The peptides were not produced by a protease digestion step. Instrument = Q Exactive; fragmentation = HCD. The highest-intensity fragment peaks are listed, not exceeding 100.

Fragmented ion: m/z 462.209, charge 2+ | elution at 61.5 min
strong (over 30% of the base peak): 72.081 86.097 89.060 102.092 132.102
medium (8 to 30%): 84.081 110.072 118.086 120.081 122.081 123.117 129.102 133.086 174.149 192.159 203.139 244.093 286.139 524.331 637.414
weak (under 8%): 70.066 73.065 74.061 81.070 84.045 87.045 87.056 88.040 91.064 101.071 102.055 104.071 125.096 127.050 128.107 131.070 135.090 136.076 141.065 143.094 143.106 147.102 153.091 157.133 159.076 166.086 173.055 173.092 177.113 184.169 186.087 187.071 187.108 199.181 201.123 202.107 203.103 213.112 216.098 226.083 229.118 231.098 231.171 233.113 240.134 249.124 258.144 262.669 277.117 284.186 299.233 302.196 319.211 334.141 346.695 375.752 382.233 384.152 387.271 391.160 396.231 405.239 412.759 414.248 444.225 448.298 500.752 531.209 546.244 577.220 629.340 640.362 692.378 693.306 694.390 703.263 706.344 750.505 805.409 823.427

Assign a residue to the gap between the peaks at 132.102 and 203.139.
The interval measures 71.037 and matches alanine (A), residue mass 71.037.

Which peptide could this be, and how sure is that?
1. NEFGEGSAL - probable, 90%

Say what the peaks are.
86.097 (imm. L/I); 132.102 (y1); 120.081 (imm. F); 203.139 (y2); 244.093 (b2); 391.160 (b3); 84.045 (imm. E-H2O); 102.055 (imm. E); 216.098 (a2); 703.263 (b7-H2O); 87.056 (a1); 334.141 (internal EFG); 226.083 (b2-H2O); 577.220 (b5)

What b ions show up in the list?
b2, b3 and b5.

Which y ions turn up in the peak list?
y1 and y2.

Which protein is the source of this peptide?
Zinc-regulated GTPase metalloprotein activator 1A (ZNG1A, Q9BRT8), residues 76 to 84; number of other genes with the same peptide: 1.

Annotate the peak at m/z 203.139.
The peak at m/z 203.139 is assigned to y2, which represents the last 2 residues (AL), charge 1+.